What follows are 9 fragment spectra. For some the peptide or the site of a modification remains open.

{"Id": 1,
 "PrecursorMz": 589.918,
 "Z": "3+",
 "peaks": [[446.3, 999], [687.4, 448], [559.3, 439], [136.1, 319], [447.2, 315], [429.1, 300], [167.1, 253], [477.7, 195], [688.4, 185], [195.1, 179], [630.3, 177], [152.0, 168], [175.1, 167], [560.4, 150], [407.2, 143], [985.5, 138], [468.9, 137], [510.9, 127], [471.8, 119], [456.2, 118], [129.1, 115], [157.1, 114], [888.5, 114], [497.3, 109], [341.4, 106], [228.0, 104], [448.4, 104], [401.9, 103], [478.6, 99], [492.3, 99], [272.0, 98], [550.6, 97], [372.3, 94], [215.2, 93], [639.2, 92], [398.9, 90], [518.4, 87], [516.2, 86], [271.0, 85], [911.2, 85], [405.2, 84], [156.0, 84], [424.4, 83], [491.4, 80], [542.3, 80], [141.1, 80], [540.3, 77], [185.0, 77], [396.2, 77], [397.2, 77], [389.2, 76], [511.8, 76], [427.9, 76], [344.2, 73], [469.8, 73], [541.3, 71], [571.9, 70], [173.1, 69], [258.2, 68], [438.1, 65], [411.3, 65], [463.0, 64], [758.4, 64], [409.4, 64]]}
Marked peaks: -
Leading candidate: no peptide assigned

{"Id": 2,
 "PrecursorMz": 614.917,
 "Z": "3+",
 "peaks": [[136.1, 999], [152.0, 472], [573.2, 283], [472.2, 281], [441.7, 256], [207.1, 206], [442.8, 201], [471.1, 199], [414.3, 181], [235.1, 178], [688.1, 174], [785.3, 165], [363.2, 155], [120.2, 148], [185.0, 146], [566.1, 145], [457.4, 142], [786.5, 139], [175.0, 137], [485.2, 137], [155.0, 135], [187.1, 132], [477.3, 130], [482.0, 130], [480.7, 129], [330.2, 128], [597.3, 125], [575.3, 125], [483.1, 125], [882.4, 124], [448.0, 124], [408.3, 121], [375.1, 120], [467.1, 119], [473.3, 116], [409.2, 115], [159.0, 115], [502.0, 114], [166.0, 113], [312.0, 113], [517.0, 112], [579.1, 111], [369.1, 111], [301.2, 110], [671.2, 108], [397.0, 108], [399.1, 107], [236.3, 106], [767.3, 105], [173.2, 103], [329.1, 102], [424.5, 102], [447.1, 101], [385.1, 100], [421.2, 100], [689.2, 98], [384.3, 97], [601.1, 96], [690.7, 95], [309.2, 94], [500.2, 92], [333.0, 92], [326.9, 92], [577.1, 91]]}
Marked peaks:
- 136.1: Y immonium
- 175.0: y1
- 235.1: b2
- 375.1: y3
- 441.7: y8²⁺
- 472.2: y4
- 473.3: y4 M+1
- 480.7: b8-H3PO4²⁺
- 485.2: y9²⁺
- 573.2: y5
- 579.1: b4
- 785.3: y7
- 882.4: y8
Leading candidate: FST(ph)YS(ph)QSPPDTPSLR (0.20) or FST(ph)YSQS(ph)PPDTPSLR (0.20) or FSTYS(ph)QS(ph)PPDTPSLR (0.20) or FSTY(ph)S(ph)QSPPDTPSLR (0.10)
The doubt is over which residue is modified.

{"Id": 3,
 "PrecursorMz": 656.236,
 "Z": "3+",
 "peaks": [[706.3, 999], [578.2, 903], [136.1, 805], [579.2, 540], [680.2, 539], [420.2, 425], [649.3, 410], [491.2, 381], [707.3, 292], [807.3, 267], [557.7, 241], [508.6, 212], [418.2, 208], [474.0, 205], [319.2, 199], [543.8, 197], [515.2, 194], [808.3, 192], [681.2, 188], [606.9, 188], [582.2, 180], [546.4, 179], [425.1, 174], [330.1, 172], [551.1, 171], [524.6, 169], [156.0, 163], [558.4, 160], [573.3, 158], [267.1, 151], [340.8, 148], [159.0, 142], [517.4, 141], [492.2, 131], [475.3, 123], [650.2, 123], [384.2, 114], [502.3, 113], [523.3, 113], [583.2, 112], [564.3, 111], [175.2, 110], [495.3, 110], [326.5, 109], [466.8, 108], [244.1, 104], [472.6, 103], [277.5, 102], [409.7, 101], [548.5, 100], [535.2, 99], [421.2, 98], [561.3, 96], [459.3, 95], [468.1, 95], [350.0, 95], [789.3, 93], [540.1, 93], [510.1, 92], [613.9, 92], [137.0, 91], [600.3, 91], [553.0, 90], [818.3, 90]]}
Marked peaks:
- 175.2: y1
- 244.1: b2
- 319.2: y3
- 340.8: b6-H3PO4²⁺
- 384.2: b4-H3PO4 or b7-H3PO4²⁺
- 420.2: y4
- 421.2: y4 M+1
- 425.1: b3
- 468.1: y10²⁺ or b8-H3PO4²⁺
- 491.2: y5
- 492.2: y5 M+1
- 578.2: y6
- 582.2: b10-H3PO4²⁺
- 649.3: y7
- 650.2: y7 M+1
- 680.2: b6-H3PO4
- 681.2: b6-H3PO4 M+1
- 706.3: y8
- 707.3: y8 M+1
Leading candidate: SRT(ph)GS(ph)ESS(ph)QTGASATSGR (0.20) or SRT(ph)GS(ph)ES(ph)SQTGASATSGR (0.15) or S(ph)RTGS(ph)ESS(ph)QTGASATSGR (0.15) or S(ph)RTGS(ph)ES(ph)SQTGASATSGR (0.10)
The doubt is over which residue is modified.

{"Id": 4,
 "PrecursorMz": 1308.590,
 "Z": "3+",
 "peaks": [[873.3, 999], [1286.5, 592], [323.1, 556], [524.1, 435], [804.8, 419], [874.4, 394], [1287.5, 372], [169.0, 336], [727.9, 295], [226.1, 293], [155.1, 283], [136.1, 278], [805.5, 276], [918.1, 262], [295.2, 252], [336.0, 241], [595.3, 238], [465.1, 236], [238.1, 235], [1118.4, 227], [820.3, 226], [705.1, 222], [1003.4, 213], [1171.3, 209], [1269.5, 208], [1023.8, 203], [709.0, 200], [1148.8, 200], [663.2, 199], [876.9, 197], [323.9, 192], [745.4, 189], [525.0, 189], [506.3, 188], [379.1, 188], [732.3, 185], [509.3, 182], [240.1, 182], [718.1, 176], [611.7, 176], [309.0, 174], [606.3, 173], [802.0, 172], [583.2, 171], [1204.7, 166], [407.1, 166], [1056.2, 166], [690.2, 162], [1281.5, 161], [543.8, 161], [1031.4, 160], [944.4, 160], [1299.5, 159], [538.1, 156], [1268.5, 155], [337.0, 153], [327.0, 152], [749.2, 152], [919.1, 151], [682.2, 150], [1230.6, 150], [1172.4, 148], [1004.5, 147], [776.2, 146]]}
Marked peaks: -
Leading candidate: unknown

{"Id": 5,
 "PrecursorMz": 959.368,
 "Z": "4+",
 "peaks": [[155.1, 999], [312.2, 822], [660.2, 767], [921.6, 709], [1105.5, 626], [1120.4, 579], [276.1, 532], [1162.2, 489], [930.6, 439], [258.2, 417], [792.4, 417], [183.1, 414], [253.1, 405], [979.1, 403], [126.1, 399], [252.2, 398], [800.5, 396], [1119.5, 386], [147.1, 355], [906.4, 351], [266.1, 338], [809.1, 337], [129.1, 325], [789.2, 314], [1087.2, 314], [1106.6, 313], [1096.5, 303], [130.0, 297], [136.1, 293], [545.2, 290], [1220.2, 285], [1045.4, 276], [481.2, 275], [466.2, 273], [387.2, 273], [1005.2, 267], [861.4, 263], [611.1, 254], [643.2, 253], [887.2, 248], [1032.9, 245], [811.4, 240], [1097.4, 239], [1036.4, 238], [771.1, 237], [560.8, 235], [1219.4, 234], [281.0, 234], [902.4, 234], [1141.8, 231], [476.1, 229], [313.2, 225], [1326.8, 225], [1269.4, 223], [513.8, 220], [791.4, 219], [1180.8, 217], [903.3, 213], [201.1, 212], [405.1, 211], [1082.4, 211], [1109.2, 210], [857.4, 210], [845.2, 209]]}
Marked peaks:
- 129.1: y1-H2O
- 147.1: y1
- 183.1: b2-H3PO4
- 253.1: a2
- 276.1: y2
- 281.0: b2
- 312.2: b3-H3PO4
- 387.2: y3-H2O
- 405.1: y3
- 476.1: y4
- 545.2: y5-H3PO4
- 560.8: b10-H3PO4²⁺
- 643.2: y5
- 660.2: y6-H3PO4
- 789.2: y7-H3PO4
- 792.4: b7-H3PO4
- 887.2: y7
- 902.4: y8-H3PO4
- 906.4: y15²⁺ or b8-H3PO4
- 921.6: y16-H3PO4²⁺
- 979.1: y17-H3PO4²⁺
- 1036.4: y18-H3PO4²⁺
- 1269.4: b21-H3PO4²⁺
Leading candidate: S(ph)LEETLHNVDLS(ph)S(ph)DDELPRDEEALEDS(ph)AEEK (0.75) or SLEET(ph)LHNVDLS(ph)S(ph)DDELPRDEEALEDS(ph)AEEK (0.20)
The doubt is over which residue is modified.

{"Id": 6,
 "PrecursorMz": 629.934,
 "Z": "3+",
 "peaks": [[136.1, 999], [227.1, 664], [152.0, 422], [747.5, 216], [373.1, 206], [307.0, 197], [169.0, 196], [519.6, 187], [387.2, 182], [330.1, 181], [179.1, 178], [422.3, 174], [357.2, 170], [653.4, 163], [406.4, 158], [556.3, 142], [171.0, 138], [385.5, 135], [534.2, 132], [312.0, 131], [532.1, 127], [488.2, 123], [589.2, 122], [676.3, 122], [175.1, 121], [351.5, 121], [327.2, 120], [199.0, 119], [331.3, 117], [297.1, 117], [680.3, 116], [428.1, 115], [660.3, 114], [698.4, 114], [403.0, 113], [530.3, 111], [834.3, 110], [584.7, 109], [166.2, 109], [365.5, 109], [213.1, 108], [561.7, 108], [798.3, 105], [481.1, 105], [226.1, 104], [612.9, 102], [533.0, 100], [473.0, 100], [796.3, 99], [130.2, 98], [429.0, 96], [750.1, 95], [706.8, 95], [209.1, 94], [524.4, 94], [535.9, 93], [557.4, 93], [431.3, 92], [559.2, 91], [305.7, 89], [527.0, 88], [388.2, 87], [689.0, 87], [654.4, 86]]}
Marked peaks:
- 175.1: y1
- 199.0: b2
- 387.2: y3
- 422.3: b8-H3PO4²⁺
- 488.2: y4
- 589.2: y5
- 660.3: y6
- 834.3: y8
Leading candidate: TPVAS(ph)THS(ph)ISSATTPDR (0.30) or T(ph)PVASTHS(ph)ISSATTPDR (0.25) or TPVAST(ph)HS(ph)ISSATTPDR (0.10) or TPVAS(ph)T(ph)HSISSATTPDR (0.05)
The doubt is over which residue is modified.

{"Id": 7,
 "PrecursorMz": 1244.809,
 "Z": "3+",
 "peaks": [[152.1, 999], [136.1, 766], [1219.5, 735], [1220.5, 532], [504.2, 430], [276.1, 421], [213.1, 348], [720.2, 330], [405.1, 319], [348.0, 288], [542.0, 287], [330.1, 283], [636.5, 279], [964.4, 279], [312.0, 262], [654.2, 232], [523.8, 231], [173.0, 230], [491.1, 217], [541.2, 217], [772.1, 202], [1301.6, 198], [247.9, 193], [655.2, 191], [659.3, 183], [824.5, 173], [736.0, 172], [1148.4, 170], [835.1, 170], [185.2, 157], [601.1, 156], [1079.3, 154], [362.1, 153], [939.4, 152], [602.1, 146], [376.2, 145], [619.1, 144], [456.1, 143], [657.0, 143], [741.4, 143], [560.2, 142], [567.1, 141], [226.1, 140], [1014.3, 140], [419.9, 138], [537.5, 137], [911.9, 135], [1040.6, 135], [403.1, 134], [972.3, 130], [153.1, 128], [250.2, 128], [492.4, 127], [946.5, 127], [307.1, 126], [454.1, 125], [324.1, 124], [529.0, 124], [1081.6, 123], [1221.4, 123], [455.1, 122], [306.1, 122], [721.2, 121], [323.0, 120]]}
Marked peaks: -
Leading candidate: unknown

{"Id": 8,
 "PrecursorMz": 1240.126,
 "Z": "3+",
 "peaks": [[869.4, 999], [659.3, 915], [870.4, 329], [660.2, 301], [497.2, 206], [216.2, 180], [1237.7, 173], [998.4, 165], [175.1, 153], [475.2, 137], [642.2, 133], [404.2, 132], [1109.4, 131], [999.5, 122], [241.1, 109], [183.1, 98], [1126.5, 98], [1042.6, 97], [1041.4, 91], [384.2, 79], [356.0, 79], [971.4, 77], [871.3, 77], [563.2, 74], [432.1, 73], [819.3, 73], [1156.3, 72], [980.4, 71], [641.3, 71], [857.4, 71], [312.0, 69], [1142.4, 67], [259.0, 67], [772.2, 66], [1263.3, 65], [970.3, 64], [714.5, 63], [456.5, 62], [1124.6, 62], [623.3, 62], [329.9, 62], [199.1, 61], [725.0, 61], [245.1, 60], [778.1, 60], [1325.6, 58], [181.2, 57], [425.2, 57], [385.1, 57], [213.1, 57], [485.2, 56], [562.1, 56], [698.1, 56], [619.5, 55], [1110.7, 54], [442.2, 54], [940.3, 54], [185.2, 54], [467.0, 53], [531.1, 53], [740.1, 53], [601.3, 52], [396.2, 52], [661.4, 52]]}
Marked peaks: -
Leading candidate: no confident match

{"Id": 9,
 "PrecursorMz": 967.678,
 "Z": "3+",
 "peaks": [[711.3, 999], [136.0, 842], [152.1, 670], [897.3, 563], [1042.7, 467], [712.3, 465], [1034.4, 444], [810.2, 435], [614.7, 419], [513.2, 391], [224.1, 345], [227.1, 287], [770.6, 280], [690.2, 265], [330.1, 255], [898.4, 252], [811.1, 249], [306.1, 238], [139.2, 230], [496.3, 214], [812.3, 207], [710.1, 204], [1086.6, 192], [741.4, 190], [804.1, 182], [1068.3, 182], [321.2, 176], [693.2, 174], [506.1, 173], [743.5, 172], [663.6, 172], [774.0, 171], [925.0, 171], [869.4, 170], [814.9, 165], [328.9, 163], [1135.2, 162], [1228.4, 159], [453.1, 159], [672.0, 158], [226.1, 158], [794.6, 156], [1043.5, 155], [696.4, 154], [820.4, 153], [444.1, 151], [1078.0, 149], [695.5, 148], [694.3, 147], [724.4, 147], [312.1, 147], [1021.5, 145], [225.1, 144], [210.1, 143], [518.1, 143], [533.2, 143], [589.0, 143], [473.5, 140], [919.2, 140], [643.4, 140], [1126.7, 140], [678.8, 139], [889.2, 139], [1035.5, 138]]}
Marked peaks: -
Leading candidate: unassigned

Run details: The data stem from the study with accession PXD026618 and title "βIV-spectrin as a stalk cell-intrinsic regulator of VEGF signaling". Sampled organism(s): Mus musculus. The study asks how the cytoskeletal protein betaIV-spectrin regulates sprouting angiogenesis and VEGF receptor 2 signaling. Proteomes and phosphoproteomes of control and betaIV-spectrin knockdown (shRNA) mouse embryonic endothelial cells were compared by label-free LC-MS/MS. Cell lysates in-gel digested with trypsin or in-solution digested with sequential TiO2/Fe-NTA phosphopeptide enrichment (n=3 per group); nanoLC-ESI-MS/MS positive mode on Orbitrap Fusion Lumos; Mascot/Scaffold search, Progenesis label-free quantification. The instrument used was Orbitrap Fusion Lumos. Fragment tolerance: 0.5 m/z.